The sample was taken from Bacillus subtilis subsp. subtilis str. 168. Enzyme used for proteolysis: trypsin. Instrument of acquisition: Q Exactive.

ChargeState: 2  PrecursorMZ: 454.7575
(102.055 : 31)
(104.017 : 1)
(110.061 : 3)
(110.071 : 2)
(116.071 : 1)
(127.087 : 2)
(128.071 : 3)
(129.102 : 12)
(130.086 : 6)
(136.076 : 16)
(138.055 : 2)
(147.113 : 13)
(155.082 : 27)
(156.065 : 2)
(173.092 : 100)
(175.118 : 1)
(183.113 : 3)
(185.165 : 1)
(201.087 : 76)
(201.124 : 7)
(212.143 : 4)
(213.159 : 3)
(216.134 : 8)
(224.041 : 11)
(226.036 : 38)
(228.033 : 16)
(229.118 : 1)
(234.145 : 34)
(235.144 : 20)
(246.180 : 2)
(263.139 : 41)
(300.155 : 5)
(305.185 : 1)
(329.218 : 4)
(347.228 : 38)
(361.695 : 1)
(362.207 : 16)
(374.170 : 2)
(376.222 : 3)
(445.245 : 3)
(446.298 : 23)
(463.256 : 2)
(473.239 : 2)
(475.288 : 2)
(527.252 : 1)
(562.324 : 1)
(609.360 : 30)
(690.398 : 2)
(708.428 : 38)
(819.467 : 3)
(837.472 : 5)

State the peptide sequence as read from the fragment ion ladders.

Given a precursor m/z of 454.7575 and a charge of 2+, the neutral mass equals 907.500 Da.

y series, read from the C-terminus, starting from water plus a proton (19.018):
y1 147.113: +128.095 = K
y2 234.145: +87.032 = S
y3 347.228: +113.083 = L/I
y4 446.298: +99.070 = V
y5 609.360: +163.062 = Y
y6 708.428: +99.068 = V
y7 837.472: +129.044 = E
The last y ion falls 71.04 short of MH+, which corresponds to A

From a start of one proton (1.007), the b ions read from the N-terminal end:
b2 201.087: +200.080 = possibly A + E, or C + P (order not shown)
b3 300.155: +99.068 = V

Match: AEVYVLSK, calculated mass 907.501 Da. Note that the steps do not separate L from I.

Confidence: 0.99
Interpreted peaks: 102.055 = imm. E, 129.102 = y1-H2O, 130.086 = y1-NH3, 136.076 = imm. Y, 147.113 = y1, 173.092 = a2, 183.113 = int. LS-H2O, 185.165 = int. VL-CO, 201.087 = b2, 201.124 = int. LS, 213.159 = int. VL, 216.134 = y2-H2O, 229.118 = int. EV, 234.145 = y2, 235.144 = int. VY-CO, 263.139 = int. VY, 300.155 = b3, 305.185 = y5²⁺, 329.218 = y3-H2O, 347.228 = y3, 362.207 = int. VYV, 376.222 = int. YVL, 446.298 = y4, 463.256 = int. YVLS, 475.288 = int. VYVL, 609.360 = y5, 708.428 = y6, 819.467 = y7-H2O, 837.472 = y7